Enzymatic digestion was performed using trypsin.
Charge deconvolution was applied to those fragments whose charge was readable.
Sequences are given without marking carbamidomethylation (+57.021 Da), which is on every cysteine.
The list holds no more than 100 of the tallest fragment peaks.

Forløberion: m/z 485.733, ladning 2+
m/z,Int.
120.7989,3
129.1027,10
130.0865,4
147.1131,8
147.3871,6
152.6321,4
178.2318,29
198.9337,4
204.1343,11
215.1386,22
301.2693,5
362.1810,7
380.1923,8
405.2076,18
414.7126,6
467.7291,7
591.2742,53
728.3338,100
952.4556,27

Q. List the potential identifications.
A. ELHGEGGSGK
Confidence in the match: high

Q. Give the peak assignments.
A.
129.1027 y1-H2O
130.0865 y1-NH3
147.1131 y1
204.1343 y2
215.1386 a2
362.1810 b3-H2O
380.1923 b3
405.2076 y5
591.2742 y7
728.3338 y8

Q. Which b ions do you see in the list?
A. b3.